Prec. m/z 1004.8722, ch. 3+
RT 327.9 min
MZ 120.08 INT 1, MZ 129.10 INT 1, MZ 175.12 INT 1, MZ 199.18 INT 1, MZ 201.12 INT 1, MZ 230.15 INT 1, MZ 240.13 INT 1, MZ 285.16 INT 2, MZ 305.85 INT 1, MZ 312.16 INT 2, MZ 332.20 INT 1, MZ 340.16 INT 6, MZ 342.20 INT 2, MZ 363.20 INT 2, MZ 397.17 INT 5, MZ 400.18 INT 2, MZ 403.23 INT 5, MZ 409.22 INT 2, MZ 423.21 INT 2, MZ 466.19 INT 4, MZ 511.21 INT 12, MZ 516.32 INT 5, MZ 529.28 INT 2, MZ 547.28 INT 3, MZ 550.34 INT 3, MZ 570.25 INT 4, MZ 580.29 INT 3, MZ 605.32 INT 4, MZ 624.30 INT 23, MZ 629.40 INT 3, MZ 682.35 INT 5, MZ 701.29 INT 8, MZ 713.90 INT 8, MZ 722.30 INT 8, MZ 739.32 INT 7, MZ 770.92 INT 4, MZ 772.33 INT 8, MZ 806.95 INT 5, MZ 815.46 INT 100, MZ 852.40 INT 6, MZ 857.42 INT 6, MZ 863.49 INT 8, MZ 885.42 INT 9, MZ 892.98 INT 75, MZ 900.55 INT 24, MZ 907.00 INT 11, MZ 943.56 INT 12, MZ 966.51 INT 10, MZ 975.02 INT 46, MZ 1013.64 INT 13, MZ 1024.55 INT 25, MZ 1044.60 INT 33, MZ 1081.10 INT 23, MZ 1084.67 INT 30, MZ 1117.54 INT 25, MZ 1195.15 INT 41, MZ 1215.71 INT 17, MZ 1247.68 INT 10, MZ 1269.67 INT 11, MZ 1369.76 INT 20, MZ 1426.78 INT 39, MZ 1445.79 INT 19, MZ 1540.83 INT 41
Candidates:
#1 (pyro)-QDLGNIDILVHSLANGPEVTKPLLETSR (0.99)
Mods: cyclisation to pyroglutamate on the N-terminus | Theoretical neutral mass: 3011.5928 Da | Precursor error: +0.7 ppm | Matched intensity: 60% | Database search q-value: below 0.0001 | Residues whose order the peaks leave open: Q1-L3, H11-A14, P17-V19, P22-L23, L24-E25, T26-S27
Peak identities: y1 (175.12), y3 (363.20), y5 (605.32), y7 (815.46), y8 (943.56), y9 (1044.60), y12 (1369.76), y13 (1426.78), y13++ (713.90), y14 (1540.83), y14++ (770.92), y18++ (975.02), y19++ (1024.55), y20++ (1081.10), y22++ (1195.15), b3 (340.16), b4 (397.17), b5 (511.21), b6 (624.30), b7 (739.32), b8 (852.40), y18-NH3++ (966.51), b7-NH3 (722.30), SL internal (201.12), TK internal (230.15), IDI internal (342.20), DLGN internal (400.18), HSLA internal (409.22)

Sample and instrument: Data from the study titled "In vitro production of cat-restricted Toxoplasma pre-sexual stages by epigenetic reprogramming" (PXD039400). Species listed for the study: Homo sapiens and Toxoplasma gondii RH. Recorded for this sample: strain: RH AP2XII-1 mAID / AP2XI-2 mAID; material: infected human foreskin fibroblast cells; genotype: AP2XII-1 and AP2XI-2 conditional double knockdown (auxin-inducible degron); treatment: indole-3-acetic acid (AP2 depletion); time: 48 h; medium: DMEM with 10% fetal bovine serum. Protein cleavage by trypsin. The peptides were measured on Q Exactive HF.